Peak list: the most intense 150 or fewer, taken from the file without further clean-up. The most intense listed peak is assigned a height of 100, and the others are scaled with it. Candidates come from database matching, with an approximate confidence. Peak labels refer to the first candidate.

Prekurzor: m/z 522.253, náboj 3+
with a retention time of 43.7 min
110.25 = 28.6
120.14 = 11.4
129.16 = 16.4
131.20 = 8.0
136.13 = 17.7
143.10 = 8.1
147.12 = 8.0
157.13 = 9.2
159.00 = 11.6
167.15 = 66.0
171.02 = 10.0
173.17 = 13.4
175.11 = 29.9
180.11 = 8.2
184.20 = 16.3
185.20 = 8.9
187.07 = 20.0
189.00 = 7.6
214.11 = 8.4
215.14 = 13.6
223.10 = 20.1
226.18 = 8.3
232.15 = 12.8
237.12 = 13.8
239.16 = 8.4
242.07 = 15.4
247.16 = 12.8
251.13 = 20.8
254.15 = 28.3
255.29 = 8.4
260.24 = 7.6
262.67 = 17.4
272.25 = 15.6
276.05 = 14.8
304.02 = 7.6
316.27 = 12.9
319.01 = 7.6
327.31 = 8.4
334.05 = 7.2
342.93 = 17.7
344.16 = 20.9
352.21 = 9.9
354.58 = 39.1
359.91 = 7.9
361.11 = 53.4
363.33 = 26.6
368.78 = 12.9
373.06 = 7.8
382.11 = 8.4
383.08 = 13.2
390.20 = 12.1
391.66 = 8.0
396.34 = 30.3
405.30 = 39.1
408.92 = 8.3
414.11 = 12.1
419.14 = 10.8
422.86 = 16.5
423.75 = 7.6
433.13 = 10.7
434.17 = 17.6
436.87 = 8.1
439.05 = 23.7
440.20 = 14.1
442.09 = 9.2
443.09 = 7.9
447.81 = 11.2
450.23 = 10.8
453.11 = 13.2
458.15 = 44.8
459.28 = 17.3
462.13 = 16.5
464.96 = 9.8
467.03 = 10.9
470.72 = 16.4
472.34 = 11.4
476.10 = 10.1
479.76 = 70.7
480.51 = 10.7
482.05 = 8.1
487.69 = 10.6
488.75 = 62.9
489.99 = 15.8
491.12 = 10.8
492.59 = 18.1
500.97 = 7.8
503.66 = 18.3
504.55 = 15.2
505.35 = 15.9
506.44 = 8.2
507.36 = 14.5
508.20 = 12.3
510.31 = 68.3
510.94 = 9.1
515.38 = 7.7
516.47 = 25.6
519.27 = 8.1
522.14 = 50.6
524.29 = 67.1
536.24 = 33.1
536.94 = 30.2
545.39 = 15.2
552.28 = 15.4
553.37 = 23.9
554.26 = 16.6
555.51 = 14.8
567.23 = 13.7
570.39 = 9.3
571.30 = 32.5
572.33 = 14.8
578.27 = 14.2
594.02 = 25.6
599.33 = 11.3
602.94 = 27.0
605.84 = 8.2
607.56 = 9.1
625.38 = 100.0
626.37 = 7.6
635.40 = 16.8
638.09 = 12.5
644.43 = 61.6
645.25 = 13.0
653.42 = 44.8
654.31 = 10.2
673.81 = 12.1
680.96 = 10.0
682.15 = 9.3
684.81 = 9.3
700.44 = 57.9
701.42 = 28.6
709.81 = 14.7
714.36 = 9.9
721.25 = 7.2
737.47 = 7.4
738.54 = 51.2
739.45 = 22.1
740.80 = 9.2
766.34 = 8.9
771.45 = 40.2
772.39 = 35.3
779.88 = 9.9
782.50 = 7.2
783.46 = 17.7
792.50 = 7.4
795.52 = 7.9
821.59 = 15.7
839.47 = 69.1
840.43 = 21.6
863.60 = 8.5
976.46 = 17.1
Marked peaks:
y1 +R	175.11
y4 +YGE	524.29
y5 +T	625.38
y6 +L	738.54
y7 +T	839.47
y8 +H	976.46
y8^2	488.75
y9^2 +L	545.39
y11^2 +TD	653.42
b2 +QM	260.24
y1-H2O	157.13
b5-H2O	571.30
a2	232.15
b3-NH3 or y3-NH3	344.16
b3 or y3	361.11
y12^3 or y8-H2O^2	479.76
y10^2 or b10^2	602.94
immonium Y	136.13
b5-H2O iso1	572.33
y5 iso1	626.37
y6 iso1	739.45
y7 iso1	840.43
Rank 1: QMTDLHTLTYGER, probability 0.98
PTMs: none
Formula: C66H105N19O23S
Theoretical neutral mass: 1563.7351 Da
Intensity explained: 27%
Measured neutral mass: 1563.737 Da
Residues the ladder does not order: Q1-M2, T3-D4, Y10-E12

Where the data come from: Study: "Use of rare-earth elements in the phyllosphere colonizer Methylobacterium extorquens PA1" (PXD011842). Taxonomy: Methylorubrum extorquens PA1. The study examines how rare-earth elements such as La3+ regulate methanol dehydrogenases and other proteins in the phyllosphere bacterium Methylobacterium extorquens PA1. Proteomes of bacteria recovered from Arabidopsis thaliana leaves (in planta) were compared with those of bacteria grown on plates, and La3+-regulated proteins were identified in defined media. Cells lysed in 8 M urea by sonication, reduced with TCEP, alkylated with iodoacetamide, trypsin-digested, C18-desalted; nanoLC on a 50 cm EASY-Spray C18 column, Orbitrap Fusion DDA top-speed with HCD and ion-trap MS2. Sample details: strain: PA1; material: bacterial cells. The protease used was trypsin. Measured on Orbitrap Fusion (HCD). Fragment masses are of low resolution, good to about 0.5 m/z.